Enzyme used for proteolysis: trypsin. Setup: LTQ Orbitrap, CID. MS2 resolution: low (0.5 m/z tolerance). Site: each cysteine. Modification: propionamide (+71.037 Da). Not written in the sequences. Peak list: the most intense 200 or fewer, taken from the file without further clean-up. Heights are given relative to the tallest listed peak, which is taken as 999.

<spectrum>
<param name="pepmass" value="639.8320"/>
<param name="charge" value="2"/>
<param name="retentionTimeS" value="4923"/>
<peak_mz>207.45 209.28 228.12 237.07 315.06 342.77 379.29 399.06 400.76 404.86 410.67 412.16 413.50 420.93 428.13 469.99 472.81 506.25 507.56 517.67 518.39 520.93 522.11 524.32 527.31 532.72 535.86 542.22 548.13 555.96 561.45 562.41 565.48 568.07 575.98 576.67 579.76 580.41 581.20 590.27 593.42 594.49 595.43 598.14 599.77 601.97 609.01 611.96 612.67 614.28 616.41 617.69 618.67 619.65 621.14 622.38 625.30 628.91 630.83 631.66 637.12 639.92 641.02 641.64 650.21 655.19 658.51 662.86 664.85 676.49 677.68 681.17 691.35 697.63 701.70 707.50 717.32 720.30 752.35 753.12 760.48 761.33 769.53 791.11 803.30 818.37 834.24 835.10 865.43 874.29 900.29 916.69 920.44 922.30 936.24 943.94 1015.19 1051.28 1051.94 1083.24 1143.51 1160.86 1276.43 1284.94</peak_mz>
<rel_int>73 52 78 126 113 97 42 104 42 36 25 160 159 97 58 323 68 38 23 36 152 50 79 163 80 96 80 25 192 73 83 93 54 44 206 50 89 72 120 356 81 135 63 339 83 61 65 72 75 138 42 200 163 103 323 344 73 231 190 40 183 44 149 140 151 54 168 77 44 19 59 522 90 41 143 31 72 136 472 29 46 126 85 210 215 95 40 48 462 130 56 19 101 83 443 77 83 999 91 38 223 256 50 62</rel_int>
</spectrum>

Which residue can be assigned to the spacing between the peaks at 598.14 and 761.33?
The step is 163.19; tyrosine (Y) has residue mass 163.06 and matches it.

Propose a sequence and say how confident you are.
VQDAIAYIEEK (confidence 99%)

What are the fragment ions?
mz,ion
228.12,b(2)+
315.06,a(3)+
342.77,b(3)+
404.86,y(3)+
527.31,b(5)+
581.20,b(6)-NH3+ or y(10)-H2O++
590.27,y(10)++
598.14,b(6)+
630.83,precursor-H2O++
681.17,y(5)+
752.35,y(6)+
761.33,b(7)+
865.43,y(7)+
874.29,b(8)+
936.24,y(8)+
1051.28,y(9)+

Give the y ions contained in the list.
y3, y5, y6, y7, y8, y9 and y10.

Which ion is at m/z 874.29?
The peak at m/z 874.29 is b(8)+: the first 8 residues (VQDAIAYI), charge 1+.

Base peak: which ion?
Assignment for m/z 1051.28: y(9)+, i.e. the last 9 residues (DAIAYIEEK), charge 1+.

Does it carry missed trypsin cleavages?
No, none.